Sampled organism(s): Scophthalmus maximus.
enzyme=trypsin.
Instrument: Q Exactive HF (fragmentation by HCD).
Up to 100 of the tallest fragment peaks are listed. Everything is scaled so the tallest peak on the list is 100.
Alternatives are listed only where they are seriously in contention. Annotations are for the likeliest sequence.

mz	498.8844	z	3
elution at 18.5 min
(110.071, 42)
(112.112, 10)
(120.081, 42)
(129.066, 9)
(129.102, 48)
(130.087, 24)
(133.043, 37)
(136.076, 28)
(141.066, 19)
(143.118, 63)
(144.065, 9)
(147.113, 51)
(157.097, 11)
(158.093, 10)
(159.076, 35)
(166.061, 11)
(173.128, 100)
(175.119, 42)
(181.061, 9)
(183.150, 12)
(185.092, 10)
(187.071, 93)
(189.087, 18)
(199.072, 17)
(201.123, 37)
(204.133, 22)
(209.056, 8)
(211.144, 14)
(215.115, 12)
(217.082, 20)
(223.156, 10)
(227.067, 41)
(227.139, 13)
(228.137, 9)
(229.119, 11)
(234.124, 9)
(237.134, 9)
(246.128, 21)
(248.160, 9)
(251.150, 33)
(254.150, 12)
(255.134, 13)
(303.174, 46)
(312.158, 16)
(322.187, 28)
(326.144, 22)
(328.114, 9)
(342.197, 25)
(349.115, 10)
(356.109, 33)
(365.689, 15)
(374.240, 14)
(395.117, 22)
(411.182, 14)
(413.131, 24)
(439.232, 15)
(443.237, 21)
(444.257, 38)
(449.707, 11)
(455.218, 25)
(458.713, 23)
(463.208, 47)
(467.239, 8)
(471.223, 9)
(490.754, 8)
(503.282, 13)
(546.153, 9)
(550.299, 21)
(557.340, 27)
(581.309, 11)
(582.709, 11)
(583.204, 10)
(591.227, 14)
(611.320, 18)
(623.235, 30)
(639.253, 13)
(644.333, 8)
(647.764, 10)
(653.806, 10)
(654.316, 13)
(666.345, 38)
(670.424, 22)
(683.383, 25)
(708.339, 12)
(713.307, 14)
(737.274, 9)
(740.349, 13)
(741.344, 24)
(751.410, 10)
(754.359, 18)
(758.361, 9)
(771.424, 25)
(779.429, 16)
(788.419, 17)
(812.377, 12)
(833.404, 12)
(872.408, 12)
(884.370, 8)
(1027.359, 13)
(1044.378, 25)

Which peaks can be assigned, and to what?
175.119 (y1), 303.174 (y3), 463.208 (y4), 623.235 (y5), 737.274 (y6), 1044.378 (y8), 591.227 (y9^2), 647.764 (y10^2), 201.123 (b2), 758.361 (b6), 872.408 (b7), 158.093 (y1-NH3), 1027.359 (y8-NH3), 582.709 (y9-NH3^2), 639.253 (y10-NH3^2), 740.349 (b6-H2O), 173.128 (a2), 411.182 (LHC[Carbamidomethyl] internal), 110.071 (imm H), 120.081 (imm F), 133.043 (imm C(cam))

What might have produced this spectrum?
SLLHC[Carbamidomethyl]FNC[Carbamidomethyl]C[Carbamidomethyl]GAR
Confidence in the match: very high
Lower-ranked matches: nothing close

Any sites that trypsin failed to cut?
Zero missed sites.

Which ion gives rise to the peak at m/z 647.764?
The peak at m/z 647.764 is the ion y10^2, which here means the last 10 residues (LHCFNCCGAR), charge 2+.